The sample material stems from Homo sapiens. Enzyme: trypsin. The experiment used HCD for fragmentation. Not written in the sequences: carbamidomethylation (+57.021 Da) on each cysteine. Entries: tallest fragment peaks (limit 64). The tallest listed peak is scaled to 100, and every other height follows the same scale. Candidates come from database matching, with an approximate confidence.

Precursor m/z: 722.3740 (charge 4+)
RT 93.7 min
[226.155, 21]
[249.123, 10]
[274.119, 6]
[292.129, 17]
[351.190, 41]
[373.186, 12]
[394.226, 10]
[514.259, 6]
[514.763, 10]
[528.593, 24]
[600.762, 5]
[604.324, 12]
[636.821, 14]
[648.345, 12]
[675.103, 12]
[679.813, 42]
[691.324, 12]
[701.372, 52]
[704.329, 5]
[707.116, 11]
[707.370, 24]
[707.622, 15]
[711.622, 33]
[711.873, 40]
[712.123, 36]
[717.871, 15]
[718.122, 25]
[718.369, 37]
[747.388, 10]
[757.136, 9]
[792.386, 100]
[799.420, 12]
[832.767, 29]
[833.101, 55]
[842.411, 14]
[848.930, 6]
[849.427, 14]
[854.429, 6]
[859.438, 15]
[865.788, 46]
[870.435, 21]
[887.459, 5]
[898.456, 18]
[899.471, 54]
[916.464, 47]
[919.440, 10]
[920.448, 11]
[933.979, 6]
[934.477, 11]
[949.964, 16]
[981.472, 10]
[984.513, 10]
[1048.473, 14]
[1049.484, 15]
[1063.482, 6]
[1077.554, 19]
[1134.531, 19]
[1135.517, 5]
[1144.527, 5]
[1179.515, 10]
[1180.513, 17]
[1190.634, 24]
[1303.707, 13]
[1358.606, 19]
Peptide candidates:
1) (carb)-FTVTRPFQGLIPKPDEDDANRLGEK, probability 0.90
Modifications: carbamylation on the N-terminus
Formula: C127H200N36O41
Precursor error: -0.1 ppm
Explained intensity: 48%
Backbone bonds with an ion: 10 of 24
Organism: Homo sapiens
Precursor neutral mass: 2885.467 Da
Assignments:
[226.155, 21] <int(PK)>
[249.123, 10] <unknown>
[274.119, 6] <b2-H2O>
[292.129, 17] <b2>
[351.190, 41] <unknown>
[373.186, 12] <b3-H2O>
[394.226, 10] <y7++>
[514.259, 6] <unknown>
[514.763, 10] <unknown>
[528.593, 24] <y14+++>
[600.762, 5] <unknown>
[604.324, 12] <unknown>
[636.821, 14] <unknown>
[648.345, 12] <b5>
[675.103, 12] <unknown>
[679.813, 42] <y12++>
[691.324, 12] <unknown>
[701.372, 52] <unknown>
[704.329, 5] <unknown>
[707.116, 11] <unknown>
[707.370, 24] <unknown>
[707.622, 15] <unknown>
[711.622, 33] <unknown>
[711.873, 40] <unknown>
[712.123, 36] <unknown>
[717.871, 15] <prec-H2O++++>
[718.122, 25] <prec-NH3++++>
[718.369, 37] <prec-NH3++++ 13C>
[747.388, 10] <unknown>
[757.136, 9] <unknown>
[792.386, 100] <y14++>
[799.420, 12] <unknown>
[832.767, 29] <y22+++>
[833.101, 55] <y22+++ 13C>
[842.411, 14] <unknown>
[848.930, 6] <y15++>
[849.427, 14] <unknown>
[854.429, 6] <unknown>
[859.438, 15] <unknown>
[865.788, 46] <y23+++>
[870.435, 21] <unknown>
[887.459, 5] <unknown>
[898.456, 18] <unknown>
[899.471, 54] <y24+++>
[916.464, 47] <unknown>
[919.440, 10] <unknown>
[920.448, 11] <unknown>
[933.979, 6] <y17++>
[934.477, 11] <y17++ 13C>
[949.964, 16] <unknown>
[981.472, 10] <unknown>
[984.513, 10] <unknown>
[1048.473, 14] <unknown>
[1049.484, 15] <unknown>
[1063.482, 6] <unknown>
[1077.554, 19] <b9>
[1134.531, 19] <unknown>
[1135.517, 5] <unknown>
[1144.527, 5] <unknown>
[1179.515, 10] <unknown>
[1180.513, 17] <unknown>
[1190.634, 24] <b10>
[1303.707, 13] <b11>
[1358.606, 19] <y12>